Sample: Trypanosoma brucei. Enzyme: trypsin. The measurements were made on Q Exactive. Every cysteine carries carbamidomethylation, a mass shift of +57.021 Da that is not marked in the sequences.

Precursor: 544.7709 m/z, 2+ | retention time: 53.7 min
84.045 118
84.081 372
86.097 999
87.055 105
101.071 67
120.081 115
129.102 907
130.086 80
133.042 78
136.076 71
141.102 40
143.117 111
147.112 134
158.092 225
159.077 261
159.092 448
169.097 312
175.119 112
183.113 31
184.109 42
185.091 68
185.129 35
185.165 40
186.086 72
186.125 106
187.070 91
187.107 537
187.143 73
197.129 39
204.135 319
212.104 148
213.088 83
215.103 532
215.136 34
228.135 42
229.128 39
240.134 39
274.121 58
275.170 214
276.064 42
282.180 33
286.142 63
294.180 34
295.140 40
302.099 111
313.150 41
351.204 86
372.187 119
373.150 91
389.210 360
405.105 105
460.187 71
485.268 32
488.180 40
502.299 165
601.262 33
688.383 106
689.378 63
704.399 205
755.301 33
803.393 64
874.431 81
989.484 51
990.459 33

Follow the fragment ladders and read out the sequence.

The neutral mass is 1087.527 Da for the 2+ precursor at m/z 544.7709.

Beginning at water plus a proton (19.018), read the y ions from the C-terminus:
y1 147.112: +128.094 = K
y2 204.135: +57.023 = G
y3 275.170: +71.035 = A
y4 389.210: +114.040 = N
y5 502.299: +113.089 = L/I
y6 688.383: +186.084 = W
y7 803.393: +115.010 = D
y8 874.431: +71.038 = A
How far from the last y ion to MH+? 214.10 = a gap that could be D + V

b ions read from the N-terminal end; the starting point is a proton (1.007):
b2 215.103: +214.096 = a gap that could be D + V
b3 286.142: +71.039 = A

That gives [214.096 Da]ADWLNAGK; these steps do not settle the rest. L = Leu or Ile.

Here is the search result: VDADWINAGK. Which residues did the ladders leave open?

Gap 214.096 -> VD (214.095)
Total: 1087.530 Da calculated, 1087.527 Da from the precursor.

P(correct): 99%
Interpreted peaks:
86.097	imm. L/I
129.102	y1-H2O
187.107	a2
215.103	b2
159.092	imm. W
84.081	imm. K-NH3
389.210	y4
204.135	y2
159.077	DA-CO internal
158.092	NA-CO internal
275.170	y3
502.299	y5
147.112	y1
372.187	y4-NH3
302.099	DAD internal
186.125	y2-H2O
688.383	y6
87.055	imm. N
373.150	ADW internal
187.070	DA internal
874.431	y8
130.086	y1-NH3
186.086	NA internal
803.393	y7
286.142	b3
989.484	y9
228.135	IN internal
488.180	DADW internal
485.268	y5-NH3